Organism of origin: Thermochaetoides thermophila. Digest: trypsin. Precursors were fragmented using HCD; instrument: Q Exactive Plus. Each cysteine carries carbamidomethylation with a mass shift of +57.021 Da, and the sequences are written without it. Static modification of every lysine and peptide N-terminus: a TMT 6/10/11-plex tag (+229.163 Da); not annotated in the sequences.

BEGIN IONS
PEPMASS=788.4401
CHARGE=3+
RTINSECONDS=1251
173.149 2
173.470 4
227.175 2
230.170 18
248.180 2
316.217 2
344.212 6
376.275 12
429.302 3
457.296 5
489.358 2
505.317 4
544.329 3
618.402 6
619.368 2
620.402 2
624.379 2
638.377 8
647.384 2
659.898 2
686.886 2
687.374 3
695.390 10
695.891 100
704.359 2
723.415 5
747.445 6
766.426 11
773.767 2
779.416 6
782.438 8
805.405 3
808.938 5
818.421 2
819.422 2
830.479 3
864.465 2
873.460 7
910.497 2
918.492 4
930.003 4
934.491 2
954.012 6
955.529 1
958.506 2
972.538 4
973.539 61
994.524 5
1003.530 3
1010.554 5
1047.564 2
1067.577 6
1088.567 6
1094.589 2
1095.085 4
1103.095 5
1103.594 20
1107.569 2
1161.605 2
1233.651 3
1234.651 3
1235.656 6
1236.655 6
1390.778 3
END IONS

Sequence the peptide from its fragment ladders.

For precursor m/z 788.4401 and charge 3+: neutral mass 2362.298 Da.

Starting from water plus a proton (19.018), the y series reads from the C-terminus:
y1 376.275: +357.257 = K(+229.16)
y2 505.317: +129.042 = E
y3 618.402: +113.085 = L/I
y4 747.445: +129.043 = E
y6 973.539: +226.094 = a gap, perhaps E + P
y7 1088.567: +115.028 = D
Final y -> MH+: 1274.74 = a stretch that the mass alone does not identify

b ions in order from the N-terminus, measured from a proton (1.007):
b1 344.212: +343.205 = N with the terminal +229.16
b2 457.296: +113.084 = L/I
b3 544.329: +87.033 = S
b4 704.359: +160.030 = C(+57.02)
b5 805.405: +101.046 = T
b6 918.492: +113.087 = L/I
b8 1390.778: +472.286 = a gap, perhaps D + K(+229.16)

The complement of y 1088.567 lies 357.25 from b 918.492: K(+229.16)

Putting the steps together: NLSCTLKD{226.094}ELEK. This is not a full sequence. Read L as L or I.

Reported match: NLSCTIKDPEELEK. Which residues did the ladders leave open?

The gap of 226.094 is PE, calculated 226.095.
Its calculated mass is 2362.302 Da, and the precursor gives 2362.298.

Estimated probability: 99%
Peaks accounted for: 376.28 [y1] | 505.32 [y2] | 618.40 [y3] | 747.45 [y4] | 973.54 [y6] | 1088.57 [y7] | 723.42 [y8 2+] | 830.48 [y10 2+] | 910.50 [y11 2+] | 954.01 [y12 2+] | 1010.55 [y13 2+] | 344.21 [b1] | 457.30 [b2] | 544.33 [b3] | 704.36 [b4] | 805.41 [b5] | 918.49 [b6] | 638.38 [b7 2+] | 1390.78 [b8] | 695.89 [b8 2+] | 808.94 [b10 2+] | 873.46 [b11 2+] | 930.00 [b12 2+] | 994.52 [b13 2+] | 955.53 [y6-H2O] | 686.89 [b8-H2O 2+] | 687.37 [b8-NH3 2+] | 316.22 [a1] | 429.30 [a2] | 782.44 [prec-H2O 3+] | 230.17 [intact tag]